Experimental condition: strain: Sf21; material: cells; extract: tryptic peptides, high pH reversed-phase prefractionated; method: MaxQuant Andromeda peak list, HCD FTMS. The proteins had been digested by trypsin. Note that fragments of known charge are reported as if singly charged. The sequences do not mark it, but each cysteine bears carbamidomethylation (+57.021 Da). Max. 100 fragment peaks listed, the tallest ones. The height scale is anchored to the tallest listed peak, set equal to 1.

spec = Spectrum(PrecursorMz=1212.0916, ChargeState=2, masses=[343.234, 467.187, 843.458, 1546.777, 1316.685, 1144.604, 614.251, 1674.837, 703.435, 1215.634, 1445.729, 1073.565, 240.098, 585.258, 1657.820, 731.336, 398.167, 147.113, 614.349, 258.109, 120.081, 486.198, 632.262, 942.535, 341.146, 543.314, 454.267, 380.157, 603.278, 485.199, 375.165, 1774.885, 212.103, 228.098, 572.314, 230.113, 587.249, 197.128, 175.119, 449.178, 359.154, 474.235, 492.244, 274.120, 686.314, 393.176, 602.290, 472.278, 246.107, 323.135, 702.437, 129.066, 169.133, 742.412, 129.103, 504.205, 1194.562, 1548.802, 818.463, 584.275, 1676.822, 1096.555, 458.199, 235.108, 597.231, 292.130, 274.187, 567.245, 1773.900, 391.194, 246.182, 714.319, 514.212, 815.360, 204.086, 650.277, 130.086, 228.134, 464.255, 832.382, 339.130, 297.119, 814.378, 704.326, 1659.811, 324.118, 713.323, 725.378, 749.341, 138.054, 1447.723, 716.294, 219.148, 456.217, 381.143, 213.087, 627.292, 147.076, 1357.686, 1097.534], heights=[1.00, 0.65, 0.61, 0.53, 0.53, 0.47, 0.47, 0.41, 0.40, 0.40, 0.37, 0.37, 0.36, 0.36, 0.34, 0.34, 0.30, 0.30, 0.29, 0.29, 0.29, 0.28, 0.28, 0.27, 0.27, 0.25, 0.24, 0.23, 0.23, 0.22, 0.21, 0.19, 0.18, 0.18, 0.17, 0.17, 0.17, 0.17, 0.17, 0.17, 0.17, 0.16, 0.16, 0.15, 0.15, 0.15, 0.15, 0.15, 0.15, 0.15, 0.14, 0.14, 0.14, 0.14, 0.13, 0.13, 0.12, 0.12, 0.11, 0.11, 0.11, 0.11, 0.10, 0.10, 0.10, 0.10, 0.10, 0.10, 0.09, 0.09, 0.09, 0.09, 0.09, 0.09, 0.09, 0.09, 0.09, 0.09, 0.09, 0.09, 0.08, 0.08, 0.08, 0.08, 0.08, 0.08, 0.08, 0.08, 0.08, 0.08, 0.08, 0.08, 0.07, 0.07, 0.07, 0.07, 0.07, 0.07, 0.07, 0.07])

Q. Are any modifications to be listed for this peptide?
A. Negative.

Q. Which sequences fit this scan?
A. EQTGSFVQTETAAMVTQAAEPVK (near certain)

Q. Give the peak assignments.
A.
343.234 → y3
843.458 → y8
1546.777 → y15
1316.685 → y13
1144.604 → y11
1674.837 → y16
1215.634 → y12
1445.729 → y14
1073.565 → y10
240.098 → b2-H2O
1657.820 → y16-NH3
731.336 → b7-H2O
398.167 → b4-H2O
147.113 → y1
614.349 → y6
258.109 → b2
120.081 → F immonium
632.262 → b6-H2O
942.535 → y9
341.146 → b3-H2O
543.314 → y5
454.267 → y4-H2O
485.199 → b5-H2O
228.098 → internal-TGS-H2O
230.113 → a2
197.128 → internal-PV
359.154 → b3
274.120 → internal-AAM
393.176 → internal-TGSF
472.278 → y4
246.107 → internal-TGS
169.133 → internal-PV-CO
742.412 → y7
129.103 → y1-H2O
235.108 → internal-SF
292.130 → internal-GSF
1773.900 → y17
391.194 → internal-GSFV
246.182 → y2
650.277 → b6
130.086 → y1-NH3
228.134 → internal-VQ
725.378 → y7-NH3
749.341 → b7

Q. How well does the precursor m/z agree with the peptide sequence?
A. 0.0 ppm, based on a calculated m/z of 1212.0916.

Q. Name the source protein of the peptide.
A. UBX domain-containing protein 4 (SFRICE_017521, A0A2H1VI68, Spodoptera frugiperda), residues 144 to 166 (not unique: other genes encoding it, 1).

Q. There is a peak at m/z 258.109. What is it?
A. mz=258.109; ion=b2; description=the first 2 residues (EQ), charge 1+